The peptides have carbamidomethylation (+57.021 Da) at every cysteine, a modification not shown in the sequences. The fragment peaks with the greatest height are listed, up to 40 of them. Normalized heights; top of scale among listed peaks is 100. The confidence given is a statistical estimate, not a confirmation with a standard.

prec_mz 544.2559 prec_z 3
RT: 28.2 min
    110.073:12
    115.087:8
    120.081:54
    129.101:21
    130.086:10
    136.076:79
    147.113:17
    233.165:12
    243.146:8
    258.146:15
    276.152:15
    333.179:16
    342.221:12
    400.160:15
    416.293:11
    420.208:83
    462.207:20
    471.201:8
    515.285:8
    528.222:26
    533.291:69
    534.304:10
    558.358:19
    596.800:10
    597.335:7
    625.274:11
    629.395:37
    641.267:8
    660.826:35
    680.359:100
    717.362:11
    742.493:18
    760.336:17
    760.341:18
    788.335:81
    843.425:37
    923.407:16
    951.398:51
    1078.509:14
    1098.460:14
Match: FDHAGPYYFISGEK [0.99]
Theoretical neutral mass: 1629.7464 Da; Error: -0.3 ppm; Explained intensity: 75%; Bond coverage: 11 of 13; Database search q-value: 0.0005; Source protein: Early nodulin-like protein 3 (LOC101505878, A0A1S2Y4S1); Taxon: Cicer arietinum; Measured neutral mass: 1629.746 Da
Explained peaks:
    110.073:12 "immonium H"
    115.087:8 "?"
    120.081:54 "immonium F"
    129.101:21 "y1-H2O"
    130.086:10 "y1-NH3"
    136.076:79 "immonium Y"
    147.113:17 "y1"
    233.165:12 "?"
    243.146:8 "?"
    258.146:15 "y2-H2O"
    276.152:15 "y2"
    333.179:16 "y3"
    342.221:12 "?"
    400.160:15 "b3"
    416.293:11 "?"
    420.208:83 "y4"
    462.207:20 "?"
    471.201:8 "b4"
    515.285:8 "y5-H2O"
    528.222:26 "b5"
    533.291:69 "y5"
    534.304:10 "?"
    558.358:19 "?"
    596.800:10 "?"
    597.335:7 "?"
    625.274:11 "b6"
    629.395:37 "?"
    641.267:8 "?"
    660.826:35 "?"
    680.359:100 "y6"
    717.362:11 "?"
    742.493:18 "?"
    760.336:17 "?"
    760.341:18 "a7"
    788.335:81 "b7"
    843.425:37 "y7"
    923.407:16 "a8"
    951.398:51 "b8"
    1078.509:14 "?"
    1098.460:14 "b9"

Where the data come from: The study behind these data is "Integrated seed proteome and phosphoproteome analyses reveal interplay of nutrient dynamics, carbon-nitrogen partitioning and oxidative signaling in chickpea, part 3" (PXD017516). The sample material stems from Cicer arietinum. Recorded for this sample: material: seed; extract: TiO2 phosphopeptide enrichment. Digestion enzyme: trypsin. Instrument | TripleTOF 6600.